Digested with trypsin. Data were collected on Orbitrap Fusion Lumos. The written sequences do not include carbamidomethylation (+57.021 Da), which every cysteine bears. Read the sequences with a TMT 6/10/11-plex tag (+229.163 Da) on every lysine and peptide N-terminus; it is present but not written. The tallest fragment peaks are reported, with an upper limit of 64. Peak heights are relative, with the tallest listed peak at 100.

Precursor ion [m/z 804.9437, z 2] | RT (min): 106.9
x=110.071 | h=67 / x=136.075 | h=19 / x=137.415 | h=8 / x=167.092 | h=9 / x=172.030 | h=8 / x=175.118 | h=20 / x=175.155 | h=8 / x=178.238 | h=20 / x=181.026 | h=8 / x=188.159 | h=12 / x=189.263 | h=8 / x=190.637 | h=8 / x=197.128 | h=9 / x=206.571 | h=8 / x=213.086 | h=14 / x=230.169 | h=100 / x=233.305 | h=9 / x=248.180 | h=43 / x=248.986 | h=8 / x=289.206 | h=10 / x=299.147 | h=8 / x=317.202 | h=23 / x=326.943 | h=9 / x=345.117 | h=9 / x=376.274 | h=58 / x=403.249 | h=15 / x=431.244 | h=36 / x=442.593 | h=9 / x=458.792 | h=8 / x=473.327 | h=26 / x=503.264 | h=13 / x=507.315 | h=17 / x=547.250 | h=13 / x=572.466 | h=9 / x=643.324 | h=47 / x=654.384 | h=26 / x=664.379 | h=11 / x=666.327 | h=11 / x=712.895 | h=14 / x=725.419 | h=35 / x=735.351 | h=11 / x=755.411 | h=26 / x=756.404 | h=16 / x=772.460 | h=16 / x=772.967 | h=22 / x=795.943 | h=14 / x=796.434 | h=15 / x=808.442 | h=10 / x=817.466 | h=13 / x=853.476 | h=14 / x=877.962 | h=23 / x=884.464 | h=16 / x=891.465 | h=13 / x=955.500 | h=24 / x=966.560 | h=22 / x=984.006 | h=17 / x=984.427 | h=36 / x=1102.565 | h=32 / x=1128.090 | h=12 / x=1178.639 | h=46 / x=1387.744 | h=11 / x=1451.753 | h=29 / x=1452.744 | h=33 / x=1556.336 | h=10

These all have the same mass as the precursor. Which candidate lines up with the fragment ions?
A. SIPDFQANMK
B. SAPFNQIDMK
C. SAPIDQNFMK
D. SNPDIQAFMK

D fits best. How many b and y ions match? 4 for A, 4 for B, 6 for C and 14 for D.

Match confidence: 99%
Peak annotations:
* 230.169 = whole tag
* 376.274 = y1
* 643.324 = b4
* 1178.639 = y8
* 431.244 = b2
* 725.419 = y4
* 1102.565 = b8
* 654.384 = y3
* 955.500 = b7
* 317.202 = b1
* 966.560 = y6
* 507.315 = y2
* 884.464 = b6
* 756.404 = b5
* 403.249 = a2
* 796.434 = precursor-NH3^2+
* 853.476 = y5
* 795.943 = precursor-H2O^2+
* 289.206 = a1